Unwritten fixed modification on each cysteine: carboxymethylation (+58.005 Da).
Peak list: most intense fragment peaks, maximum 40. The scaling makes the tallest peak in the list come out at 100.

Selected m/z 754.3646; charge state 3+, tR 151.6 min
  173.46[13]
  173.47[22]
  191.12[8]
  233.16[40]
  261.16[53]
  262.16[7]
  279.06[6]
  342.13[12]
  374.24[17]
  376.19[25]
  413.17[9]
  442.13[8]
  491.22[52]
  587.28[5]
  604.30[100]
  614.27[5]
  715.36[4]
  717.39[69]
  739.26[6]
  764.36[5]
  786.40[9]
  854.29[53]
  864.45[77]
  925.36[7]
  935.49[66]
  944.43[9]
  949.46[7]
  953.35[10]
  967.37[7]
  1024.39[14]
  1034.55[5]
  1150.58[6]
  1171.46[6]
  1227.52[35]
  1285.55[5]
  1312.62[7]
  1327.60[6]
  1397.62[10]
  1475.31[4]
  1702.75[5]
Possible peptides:
- IFLPEDAYM[+31.9898]DVAFLLDNSR	very likely
Precursor mass error: -0.1 ppm; Cleavages seen: 12 of 18; Precursor neutral mass: 2260.072 Da; Residues whose order the peaks leave open: I1-F2, P4-D6, M9-D10, N17-R19
Peak identities: {"y3 +NSR": 376.19, "y4 +D": 491.22, "y5 +L": 604.30, "y6 +L": 717.39, "y7 +F": 864.45, "y8 +A": 935.49, "y11 +M[+31.9898]DV": 1312.62, "y16²⁺": 944.43, "b2 +IF": 261.16, "b3 +L": 374.24, "b6 +PED": 715.36, "b7 +A": 786.40, "b8 +Y": 949.46, "b10 +M[+31.9898]D": 1227.52, "b12 +VA": 1397.62, "y5-NH3": 587.28, "a2": 233.16, "M[+31.9898]D internal": 279.06, "PED internal": 342.13, "PEDA internal": 413.17, "YM[+31.9898]D internal": 442.13, "PEDAYM[+31.9898] internal": 739.26}

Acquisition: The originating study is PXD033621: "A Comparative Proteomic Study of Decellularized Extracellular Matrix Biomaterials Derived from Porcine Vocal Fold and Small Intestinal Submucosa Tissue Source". Sampled organism(s): Sus scrofa. Sample details: material: small intestinal submucosa; treatment: decellularized (commercial). Digestion enzyme: trypsin. The measurements were made on Orbitrap Fusion.